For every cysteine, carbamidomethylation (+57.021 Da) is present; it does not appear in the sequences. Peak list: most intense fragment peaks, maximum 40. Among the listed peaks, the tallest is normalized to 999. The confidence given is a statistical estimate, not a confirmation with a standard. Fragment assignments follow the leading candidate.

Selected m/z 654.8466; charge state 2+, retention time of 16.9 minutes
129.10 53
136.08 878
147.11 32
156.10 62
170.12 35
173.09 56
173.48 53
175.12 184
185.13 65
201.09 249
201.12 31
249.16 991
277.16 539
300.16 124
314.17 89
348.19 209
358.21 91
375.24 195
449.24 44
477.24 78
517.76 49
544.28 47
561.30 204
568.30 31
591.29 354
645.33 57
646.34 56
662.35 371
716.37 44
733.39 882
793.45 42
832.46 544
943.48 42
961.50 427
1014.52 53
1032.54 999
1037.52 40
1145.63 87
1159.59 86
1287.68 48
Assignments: y1 +R (175.12), y2 +K(lac) (375.24), y4 +GE (561.30), y5 +T (662.35), y6 +A (733.39), y7 +V (832.46), y8 +E (961.50), y9 +A (1032.54), y10 +L (1145.63), b2 +YL (277.16), b3 +A (348.19), b4 +E (477.24), y2-NH3 (358.21), y4-NH3 (544.28), y5-NH3 (645.33), y6-NH3 (716.37), y8-H2O (943.48), y9-H2O (1014.52), a2 (249.16), a4 (449.24), internal AT (173.09), internal LA (185.13), internal AE (201.09), internal AEV (300.16), internal LAE (314.17), imm. Y (136.08)
Potential peptides:
#1 YLAEVATGEK(lac)R, 0.90
Chemical formula: C57H93N15O20 | Calculated monoisotopic mass: 1307.6721 Da | Intensity explained: 89% | Backbone bonds with an ion: 9 of 10 | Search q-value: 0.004 | Taxon: Mus musculus | Precursor neutral mass: 1307.679 Da

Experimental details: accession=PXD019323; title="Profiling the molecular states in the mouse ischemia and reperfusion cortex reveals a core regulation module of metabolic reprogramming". The sample comes from Mus musculus. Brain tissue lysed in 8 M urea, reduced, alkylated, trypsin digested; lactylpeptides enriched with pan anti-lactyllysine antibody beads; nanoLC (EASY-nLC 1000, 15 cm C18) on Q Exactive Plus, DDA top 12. Protease: trypsin. Instrument: Q Exactive Plus (fragmentation by HCD).